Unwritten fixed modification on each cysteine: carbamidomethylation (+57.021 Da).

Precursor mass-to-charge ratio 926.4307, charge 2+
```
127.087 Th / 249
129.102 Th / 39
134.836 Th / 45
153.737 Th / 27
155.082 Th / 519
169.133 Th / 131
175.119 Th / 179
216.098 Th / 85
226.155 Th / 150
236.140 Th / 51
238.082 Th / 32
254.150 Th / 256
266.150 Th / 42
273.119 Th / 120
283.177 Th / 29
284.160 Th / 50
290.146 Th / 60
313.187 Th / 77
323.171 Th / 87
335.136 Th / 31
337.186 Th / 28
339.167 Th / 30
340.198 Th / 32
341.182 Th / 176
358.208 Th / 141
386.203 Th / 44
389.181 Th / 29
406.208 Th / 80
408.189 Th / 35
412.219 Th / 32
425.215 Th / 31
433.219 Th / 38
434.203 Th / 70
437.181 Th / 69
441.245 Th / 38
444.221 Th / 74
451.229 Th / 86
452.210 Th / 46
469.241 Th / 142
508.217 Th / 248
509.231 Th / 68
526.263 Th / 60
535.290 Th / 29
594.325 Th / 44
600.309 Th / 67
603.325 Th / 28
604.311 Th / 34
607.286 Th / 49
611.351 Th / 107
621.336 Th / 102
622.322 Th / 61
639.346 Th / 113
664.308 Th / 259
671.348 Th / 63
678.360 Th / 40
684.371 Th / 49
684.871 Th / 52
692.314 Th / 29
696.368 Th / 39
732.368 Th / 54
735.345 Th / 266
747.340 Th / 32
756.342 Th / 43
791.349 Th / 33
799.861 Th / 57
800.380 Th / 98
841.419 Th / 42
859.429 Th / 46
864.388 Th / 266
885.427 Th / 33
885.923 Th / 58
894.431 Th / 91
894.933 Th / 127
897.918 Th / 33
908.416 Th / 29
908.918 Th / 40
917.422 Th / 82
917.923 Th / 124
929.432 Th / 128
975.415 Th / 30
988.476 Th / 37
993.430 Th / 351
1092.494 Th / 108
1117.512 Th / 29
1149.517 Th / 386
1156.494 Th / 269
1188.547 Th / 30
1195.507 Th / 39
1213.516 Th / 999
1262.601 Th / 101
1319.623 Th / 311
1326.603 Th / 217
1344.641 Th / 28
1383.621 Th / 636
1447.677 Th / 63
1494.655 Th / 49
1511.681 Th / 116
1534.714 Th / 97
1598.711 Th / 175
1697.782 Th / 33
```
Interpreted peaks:
* 175.119 = y1+ +R
* 290.146 = y2+ +D
* 437.181 = y3+ +M[Oxidation]
* 508.217 = y4+ +A
* 607.286 = y5+ +V
* 664.308 = y6+ +G
* 735.345 = y7+ +A
* 864.388 = y8+ +E
* 993.430 = y9+ +E
* 1156.494 = y10+ +Y
* 1213.516 = y11+ +G
* 1326.603 = y12+ +L
* 1383.621 = y13+ +G
* 692.314 = y13++
* 1511.681 = y14+ +Q
* 756.342 = y14++
* 1598.711 = y15+ +S
* 799.861 = y15++
* 1697.782 = y16+ +V
* 897.918 = y17++ +P
* 155.082 = b2+ +GP
* 254.150 = b3+ +V
* 341.182 = b4+ +S
* 469.241 = b5+ +Q
* 526.263 = b6+ +G
* 639.346 = b7+ +L
* 696.368 = b8+ +G
* 859.429 = b9+ +Y
* 988.476 = b10+ +E
* 1117.512 = b11+ +E
* 1188.547 = b12+ +A
* 1344.641 = b14+ +GV
* 273.119 = y2-NH3+
* 444.221 = y4-CH4SO+
* 600.309 = y6-CH4SO+
* 671.348 = y7-CH4SO+
* 929.432 = y9-CH4SO+
* 975.415 = y9-H2O+
* 1092.494 = y10-CH4SO+
* 1149.517 = y11-CH4SO+
* 1195.507 = y11-H2O+
* 1262.601 = y12-CH4SO+
* 1319.623 = y13-CH4SO+
* 1447.677 = y14-CH4SO+
* 1494.655 = y14-NH3+
* 747.340 = y14-H2O++
* 1534.714 = y15-CH4SO+
* 791.349 = y15-NH3++
* 236.140 = b3-H2O+
* 323.171 = b4-H2O+
* 451.229 = b5-H2O+
* 452.210 = b5-NH3+
* 509.231 = b6-NH3+
* 621.336 = b7-H2O+
* 622.322 = b7-NH3+
* 678.360 = b8-H2O+
* 841.419 = b9-H2O+
* 127.087 = a2+
* 226.155 = a3+
* 313.187 = a4+
* 441.245 = a5+
* 611.351 = a7+
* 894.431 = precursor-CH4SO++
* 917.422 = precursor-H2O++
* 917.923 = precursor-NH3++
* 216.098 = internal SQ
* 266.150 = internal PVS-H2O
* 284.160 = internal PVS
* 386.203 = internal SQGL
* 412.219 = internal PVSQ
* 894.933 = precursor-CH4SO++ 13C
Proposed peptide: GPVSQGLGYEEAGVAM[Oxidation]DR
Match probability: 0.99
Could also be: n/a
Mods: oxidation on M16
Elemental formula: C77H122N22O29S
Mass error: -0.0 ppm
Explained intensity: 87%
Backbone bonds with an ion: 17 of 17
Source protein: Dihydrolipoyl dehydrogenase (lpdA, D6AXU6)
Location: 268-285
Species: Streptomyces albidoflavus

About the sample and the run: Enzymatic digestion was performed using trypsin. Mass spectrometer Orbitrap Exploris 480, fragmentation HCD.